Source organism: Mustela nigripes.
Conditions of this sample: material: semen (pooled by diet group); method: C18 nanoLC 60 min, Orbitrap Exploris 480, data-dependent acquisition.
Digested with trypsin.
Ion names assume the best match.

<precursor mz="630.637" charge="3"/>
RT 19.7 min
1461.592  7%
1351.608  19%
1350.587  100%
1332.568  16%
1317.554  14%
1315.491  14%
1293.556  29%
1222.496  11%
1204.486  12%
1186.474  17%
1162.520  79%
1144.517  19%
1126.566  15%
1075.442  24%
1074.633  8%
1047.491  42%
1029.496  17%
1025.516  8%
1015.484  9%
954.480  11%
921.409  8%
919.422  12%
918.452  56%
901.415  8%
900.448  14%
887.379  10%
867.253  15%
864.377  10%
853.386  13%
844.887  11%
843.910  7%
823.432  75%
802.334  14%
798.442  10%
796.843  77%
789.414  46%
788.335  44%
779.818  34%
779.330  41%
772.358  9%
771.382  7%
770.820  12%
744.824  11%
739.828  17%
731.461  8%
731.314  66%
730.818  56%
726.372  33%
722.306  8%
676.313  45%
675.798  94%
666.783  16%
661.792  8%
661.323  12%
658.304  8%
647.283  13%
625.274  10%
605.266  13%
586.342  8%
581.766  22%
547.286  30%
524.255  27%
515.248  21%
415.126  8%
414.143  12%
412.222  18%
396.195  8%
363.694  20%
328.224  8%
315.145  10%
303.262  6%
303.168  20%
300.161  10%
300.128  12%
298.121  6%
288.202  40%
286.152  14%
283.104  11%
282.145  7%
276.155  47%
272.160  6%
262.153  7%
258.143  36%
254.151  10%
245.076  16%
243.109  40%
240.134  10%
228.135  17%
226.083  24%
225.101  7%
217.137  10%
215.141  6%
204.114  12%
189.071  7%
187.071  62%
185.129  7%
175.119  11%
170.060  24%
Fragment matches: 175.119 = y1 +R | 288.202 = y2 +L | 726.372 = y6 | 363.694 = y6++ | 823.432 = y7 +P | 412.222 = y7++ | 954.480 = y8 +M | 1025.516 = y9 +A | 1126.566 = y10 +T | 315.145 = b2 +WQ | 515.248 = y4-NH3 | 843.910 = y15-NH3++ | 298.121 = b2-NH3 | 919.422 = b8-NH3
First choice: WQQPSHTAMPPPEDLR
Certainty: fairly high, 90%
Also possible: none
PTMs: none | Chemical formula: C83H124N24O25S | Monoisotopic mass: 1888.8890 Da | Share of listed intensity explained: 14% | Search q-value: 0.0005
Likely also present: DAINQGMDEELERDEK (3+), giving 187.071 = b2 | 276.155 = y2 | 547.286 = y4 | 789.414 = y6 | 918.452 = y7 | 1047.491 = y8 | 1162.520 = y9 | 1350.587 = y11